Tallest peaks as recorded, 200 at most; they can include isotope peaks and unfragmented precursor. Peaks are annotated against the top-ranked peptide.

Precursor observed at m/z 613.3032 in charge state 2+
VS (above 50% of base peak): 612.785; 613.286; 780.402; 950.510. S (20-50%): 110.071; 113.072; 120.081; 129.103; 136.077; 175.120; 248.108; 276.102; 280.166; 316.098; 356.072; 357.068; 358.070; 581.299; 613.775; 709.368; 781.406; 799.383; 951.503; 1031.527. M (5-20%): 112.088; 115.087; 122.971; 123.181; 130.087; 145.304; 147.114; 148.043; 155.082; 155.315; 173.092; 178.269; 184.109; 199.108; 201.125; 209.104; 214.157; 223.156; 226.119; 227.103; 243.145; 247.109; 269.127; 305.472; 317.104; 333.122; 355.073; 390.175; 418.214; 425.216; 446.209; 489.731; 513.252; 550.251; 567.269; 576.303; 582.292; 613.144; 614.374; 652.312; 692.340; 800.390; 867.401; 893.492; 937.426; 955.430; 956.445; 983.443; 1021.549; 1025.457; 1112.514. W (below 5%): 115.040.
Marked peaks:
mz,ion
175.120,y1 +R
425.216,y3 +YS
709.368,y6 +QGV
780.402,y7 +A
893.492,y8 +I
950.510,y9 +G
1021.549,y10 +A
276.102,b2 +(+57.02)-M(+15.99)A
333.122,b3 +G
446.209,b4 +I
692.340,y6-NH3
269.127,b3-CH4SO
248.108,a2
418.214,a4
112.088,immonium R-NH3
136.077,immonium Y
781.406,y7 iso1
Interpretation: (+57.02)-M(+15.99)AGIAQGVYSR
Est. probability: 85%
Lower-ranked matches: anything else (15%)
Mods: carbamidomethylation on the N-terminus and oxidation on M1
Chemical formula: C51H84N16O17S
Calculated mass: 1224.5921 Da
Backbone bonds with an ion: 7 of 10
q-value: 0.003
Measured neutral mass: 1224.592 Da
Order not shown by the fragments: Q6-V8, Y9-S10

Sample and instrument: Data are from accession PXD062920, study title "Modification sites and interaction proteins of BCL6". The sample under study is from Homo sapiens. Cleavage enzyme: trypsin. Fragment spectra were generated by HCD and measured on Orbitrap Fusion Lumos.